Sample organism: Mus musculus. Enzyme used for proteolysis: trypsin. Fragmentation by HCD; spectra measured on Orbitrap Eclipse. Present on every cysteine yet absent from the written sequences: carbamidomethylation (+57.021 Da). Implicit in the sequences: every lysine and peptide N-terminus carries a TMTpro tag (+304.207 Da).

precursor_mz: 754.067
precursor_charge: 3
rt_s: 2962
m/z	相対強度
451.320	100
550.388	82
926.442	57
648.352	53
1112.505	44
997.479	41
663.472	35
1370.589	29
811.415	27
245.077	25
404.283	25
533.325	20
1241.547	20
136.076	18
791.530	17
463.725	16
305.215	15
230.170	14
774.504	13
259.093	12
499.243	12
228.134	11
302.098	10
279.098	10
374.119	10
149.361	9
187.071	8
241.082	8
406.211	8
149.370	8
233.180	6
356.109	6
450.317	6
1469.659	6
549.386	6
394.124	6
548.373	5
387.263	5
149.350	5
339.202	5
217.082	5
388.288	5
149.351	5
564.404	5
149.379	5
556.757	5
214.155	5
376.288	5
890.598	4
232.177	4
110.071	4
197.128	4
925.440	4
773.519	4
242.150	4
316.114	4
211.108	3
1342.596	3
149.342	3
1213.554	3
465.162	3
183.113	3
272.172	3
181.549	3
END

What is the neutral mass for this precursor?
It comes to 2259.179 Da, via (m/z − 1.00728) × 3.

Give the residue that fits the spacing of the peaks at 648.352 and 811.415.
Taking the difference yields 163.063, in agreement with tyrosine (Y), residue mass 163.063.

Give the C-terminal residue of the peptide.
Residue: lysine (K).

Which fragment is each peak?
451.32 y1 +K; 550.39 y2 +V; 663.47 y3 +L; 791.53 y4 +Q; 890.60 y5 +V; 404.28 b1 +V; 533.33 b2 +E; 648.35 b3 +D; 811.42 b4 +Y; 926.44 b5 +D; 997.48 b6 +A; 1112.51 b7 +D; 1241.55 b8 +E; 1370.59 b9 +E; 1469.66 b10 +V; 773.52 y4-H2O; 774.50 y4-NH3; 376.29 a1; 1213.55 a8; 1342.60 a9; 187.07 int. DA; 214.16 int. QL-CO; 217.08 int. ED-CO; 228.13 int. VQ; 241.08 int. EE-H2O; 242.15 int. QL; 245.08 int. ED; 259.09 int. EE; 279.10 int. DY; 302.10 int. DAD; 316.11 int. ADE; 356.11 int. DEE-H2O; 374.12 int. DEE; 394.12 int. DYD; 465.16 int. DYDA; 136.08 immonium Y; 305.22 intact tag

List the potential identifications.
VEDYDADEEVQLVK, almost certain, 99%

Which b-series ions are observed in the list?
b1, b2, b3, b4, b5, b6, b7, b8, b9 and b10.

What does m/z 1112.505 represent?
The peak at m/z 1112.505 comes from b7, that is, the first 7 residues (VEDYDAD), charge 1+.

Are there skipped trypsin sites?
Zero missed sites.

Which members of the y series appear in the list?
y1, y2, y3, y4 and y5.